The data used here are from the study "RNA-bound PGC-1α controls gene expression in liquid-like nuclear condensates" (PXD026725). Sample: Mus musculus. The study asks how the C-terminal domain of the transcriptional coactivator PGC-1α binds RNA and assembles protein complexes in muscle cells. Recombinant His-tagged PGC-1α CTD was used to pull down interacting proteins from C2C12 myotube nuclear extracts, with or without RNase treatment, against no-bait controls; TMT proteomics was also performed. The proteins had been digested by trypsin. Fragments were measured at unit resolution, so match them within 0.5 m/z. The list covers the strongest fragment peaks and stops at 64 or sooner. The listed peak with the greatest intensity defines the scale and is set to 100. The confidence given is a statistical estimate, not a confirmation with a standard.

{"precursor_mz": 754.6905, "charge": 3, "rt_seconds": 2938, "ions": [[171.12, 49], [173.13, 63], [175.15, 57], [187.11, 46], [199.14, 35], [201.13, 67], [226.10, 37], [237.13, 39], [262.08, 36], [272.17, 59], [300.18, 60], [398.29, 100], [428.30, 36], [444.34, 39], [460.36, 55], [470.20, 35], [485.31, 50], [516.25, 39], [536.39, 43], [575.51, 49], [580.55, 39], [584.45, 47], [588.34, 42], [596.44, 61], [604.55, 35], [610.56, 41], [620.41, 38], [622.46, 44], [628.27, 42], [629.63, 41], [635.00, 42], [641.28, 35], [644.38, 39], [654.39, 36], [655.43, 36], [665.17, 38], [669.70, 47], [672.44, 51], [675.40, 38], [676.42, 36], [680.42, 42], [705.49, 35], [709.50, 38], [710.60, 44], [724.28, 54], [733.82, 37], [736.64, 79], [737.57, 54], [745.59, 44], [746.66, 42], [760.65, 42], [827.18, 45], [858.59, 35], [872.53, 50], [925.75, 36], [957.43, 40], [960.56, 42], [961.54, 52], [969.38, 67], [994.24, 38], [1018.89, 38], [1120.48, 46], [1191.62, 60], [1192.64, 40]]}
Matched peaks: 398.29 -> y4 | 485.31 -> y5 +S | 622.46 -> y6 +H | 957.43 -> y9 +GYD | 1120.48 -> y10 +Y | 1191.62 -> y11 +A | 596.44 -> y11++ | 171.12 -> b2 +AV | 300.18 -> b3 +E | 536.39 -> b10++ | 272.17 -> a3 | 1192.64 -> y11 13C
Proposed sequence: AVEAEEELTVAYGYDHSPPGK - 0.99
Formula: C100H148N24O36
Mass error: +0.4 ppm
Protein: Histone-lysine N-methyltransferase SETD7 (Setd7, Q8VHL1)
Protein's organism: Mus musculus
Measured neutral mass: 2261.050 Da
Residues whose order the peaks leave open: A1-V2, A4-V10, G13-D15, P18-K21